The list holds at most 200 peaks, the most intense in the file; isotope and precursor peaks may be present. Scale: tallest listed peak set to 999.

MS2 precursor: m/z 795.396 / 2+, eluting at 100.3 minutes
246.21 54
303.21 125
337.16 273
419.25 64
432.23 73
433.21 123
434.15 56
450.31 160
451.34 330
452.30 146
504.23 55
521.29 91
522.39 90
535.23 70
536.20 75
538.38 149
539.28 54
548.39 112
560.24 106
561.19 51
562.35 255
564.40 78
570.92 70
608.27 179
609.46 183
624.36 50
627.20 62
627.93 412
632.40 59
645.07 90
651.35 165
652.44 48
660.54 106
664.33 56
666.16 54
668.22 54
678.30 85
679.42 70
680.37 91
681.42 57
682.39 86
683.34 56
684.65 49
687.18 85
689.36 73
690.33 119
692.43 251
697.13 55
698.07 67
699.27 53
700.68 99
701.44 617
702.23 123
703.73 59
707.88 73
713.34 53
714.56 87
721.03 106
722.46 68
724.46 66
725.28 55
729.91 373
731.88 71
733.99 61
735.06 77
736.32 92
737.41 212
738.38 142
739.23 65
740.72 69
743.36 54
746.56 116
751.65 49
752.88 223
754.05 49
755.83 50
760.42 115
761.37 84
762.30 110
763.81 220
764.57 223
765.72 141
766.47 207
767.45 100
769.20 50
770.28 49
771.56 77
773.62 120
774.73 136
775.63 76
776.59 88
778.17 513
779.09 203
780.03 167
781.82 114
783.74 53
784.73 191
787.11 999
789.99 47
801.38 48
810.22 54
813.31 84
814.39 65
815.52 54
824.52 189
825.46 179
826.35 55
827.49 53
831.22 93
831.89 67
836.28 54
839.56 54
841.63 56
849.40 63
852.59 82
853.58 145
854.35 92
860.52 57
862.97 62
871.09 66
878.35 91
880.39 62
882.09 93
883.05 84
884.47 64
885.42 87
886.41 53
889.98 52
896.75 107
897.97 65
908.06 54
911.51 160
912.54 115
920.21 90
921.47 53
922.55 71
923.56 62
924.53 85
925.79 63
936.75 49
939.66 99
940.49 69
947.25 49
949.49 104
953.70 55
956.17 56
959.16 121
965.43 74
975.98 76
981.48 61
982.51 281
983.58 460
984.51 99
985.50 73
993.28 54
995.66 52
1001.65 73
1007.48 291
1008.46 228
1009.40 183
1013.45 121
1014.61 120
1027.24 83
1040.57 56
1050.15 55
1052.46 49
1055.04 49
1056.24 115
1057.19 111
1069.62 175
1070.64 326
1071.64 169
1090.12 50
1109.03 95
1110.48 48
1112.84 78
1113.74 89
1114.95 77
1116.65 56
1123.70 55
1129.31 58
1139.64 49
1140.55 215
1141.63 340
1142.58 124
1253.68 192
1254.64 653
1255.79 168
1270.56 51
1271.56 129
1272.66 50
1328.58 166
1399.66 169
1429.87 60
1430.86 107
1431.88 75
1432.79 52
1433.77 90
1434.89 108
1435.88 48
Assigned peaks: 337.16 = y3 +M[Oxidation]GN, 450.31 = y4 +I, 521.29 = y5 +A, 608.27 = y6 +S, 766.47 = y8 +SA, 452.30 = b1 +[TMTpro]-F, 624.36 = b3 +GD, 737.41 = b4 +L, 824.52 = b5 +S, 911.51 = b6 +S, 982.51 = b7 +A, 1069.62 = b8 +S, 1140.55 = b9 +A, 1253.68 = b10 +I, 432.23 = y4-H2O, 433.21 = y4-NH3, 504.23 = y5-NH3, 767.45 = y8 M+1, 912.54 = b6 M+1
Proposed peptide: [TMTpro]-FGDLSSASAIM[Oxidation]GN
Estimated probability: 99%
Monoisotopic mass: 1588.7728 Da
Matched intensity: 13%
Cleavages seen: 9 of 12
Observed mass: 1588.777 Da
Residues whose order the peaks leave open: G2-D3, M11-N13

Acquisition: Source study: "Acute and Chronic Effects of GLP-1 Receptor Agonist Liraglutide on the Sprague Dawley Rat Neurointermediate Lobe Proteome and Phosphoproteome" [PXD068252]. Source species: Rattus norvegicus. Study of how the GLP-1 receptor agonist liraglutide changes the proteome and phosphoproteome of the rat neurointermediate lobe of the pituitary. Male and female rats received liraglutide or saline vehicle, either once (4 h) or daily for 14 days. Samples were TMT-labelled, pooled and fractionated. Proteolysis: trypsin. The mass spectrometer used was Orbitrap Fusion Lumos, with CID as the fragmentation method. Fragment masses are of low resolution, good to about 0.5 m/z.